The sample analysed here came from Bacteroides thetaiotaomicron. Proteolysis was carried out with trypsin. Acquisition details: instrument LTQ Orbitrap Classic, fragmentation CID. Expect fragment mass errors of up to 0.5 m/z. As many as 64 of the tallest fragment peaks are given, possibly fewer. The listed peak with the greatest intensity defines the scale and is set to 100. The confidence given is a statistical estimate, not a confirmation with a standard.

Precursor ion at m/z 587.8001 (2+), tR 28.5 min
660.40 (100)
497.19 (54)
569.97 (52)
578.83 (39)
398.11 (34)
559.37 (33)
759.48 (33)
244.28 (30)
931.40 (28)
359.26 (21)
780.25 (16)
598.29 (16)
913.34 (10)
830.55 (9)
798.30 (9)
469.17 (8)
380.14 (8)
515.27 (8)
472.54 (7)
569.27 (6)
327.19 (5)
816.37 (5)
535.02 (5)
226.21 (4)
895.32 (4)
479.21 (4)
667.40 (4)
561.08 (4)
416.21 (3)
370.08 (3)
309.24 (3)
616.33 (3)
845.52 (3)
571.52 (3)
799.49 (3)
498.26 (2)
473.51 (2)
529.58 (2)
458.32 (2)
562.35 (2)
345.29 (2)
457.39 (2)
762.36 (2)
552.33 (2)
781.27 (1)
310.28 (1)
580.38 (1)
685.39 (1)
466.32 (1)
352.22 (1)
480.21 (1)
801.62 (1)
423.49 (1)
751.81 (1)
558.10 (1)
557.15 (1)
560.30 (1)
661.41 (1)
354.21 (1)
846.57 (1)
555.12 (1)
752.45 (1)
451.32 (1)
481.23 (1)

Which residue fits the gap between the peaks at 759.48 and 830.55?
Gap 71.07: alanine (A), residue mass 71.04.

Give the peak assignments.
  359.26 y3
  559.37 y5
  660.40 y6
  759.48 y7
  380.14 y7++
  830.55 y8
  416.21 b4
  515.27 b5
  616.33 b6
  816.37 b8
  931.40 b9
  327.19 b3-H2O
  497.19 b5-H2O
  598.29 b6-H2O
  798.30 b8-H2O
  913.34 b9-H2O
  244.28 y2 or b2
  578.83 prec-H2O++
  560.30 y5 isotope
  661.41 y6 isotope

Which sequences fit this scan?
ENTAVTSIDPK (99%)

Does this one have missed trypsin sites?
Zero.

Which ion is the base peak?
Assignment for m/z 660.40: y6, i.e. the last 6 residues (TSIDPK), charge 1+.

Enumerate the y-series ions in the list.
y3, y5, y6, y7 and y8.

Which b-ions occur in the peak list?
b4, b5, b6, b8 and b9.